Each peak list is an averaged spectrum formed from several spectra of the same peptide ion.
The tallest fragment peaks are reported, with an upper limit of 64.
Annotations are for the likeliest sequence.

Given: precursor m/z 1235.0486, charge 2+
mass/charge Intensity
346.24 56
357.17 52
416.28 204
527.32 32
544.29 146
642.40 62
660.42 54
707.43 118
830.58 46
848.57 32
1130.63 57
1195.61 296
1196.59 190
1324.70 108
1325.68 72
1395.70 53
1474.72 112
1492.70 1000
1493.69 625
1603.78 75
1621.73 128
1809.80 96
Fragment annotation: 346.24 [y(3)-NH3], 416.28 [b(4)], 642.40 [b(6)-H2O], 660.42 [b(6)], 707.43 [y(6)], 830.58 [b(8)-H2O], 848.57 [b(8)], 1195.61 [y(11)], 1196.59 [y(11) iso1], 1324.70 [y(12)], 1325.68 [y(12) iso1], 1395.70 [y(13)], 1474.72 [y(14)-H2O], 1492.70 [y(14)], 1493.69 [y(14) iso1], 1603.78 [y(15)-H2O], 1621.73 [y(15)], 1809.80 [y(17)]
First choice: SVQTPFSTEPAEGETNSTNEESK [90%]
Modifications: none; Formula: C101H157N27O45; Theoretical neutral mass: 2468.0827 Da; Matched intensity: 92%; Cleavages seen: 8 of 22; Residues the ladder does not order: S1-T4, P5-F6, S7-T8, G13-S17, T18-K23

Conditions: The sample was prepared from Zea mays. Fragmentation type: HCD. Fragments were measured at unit resolution, so match them within 0.5 m/z.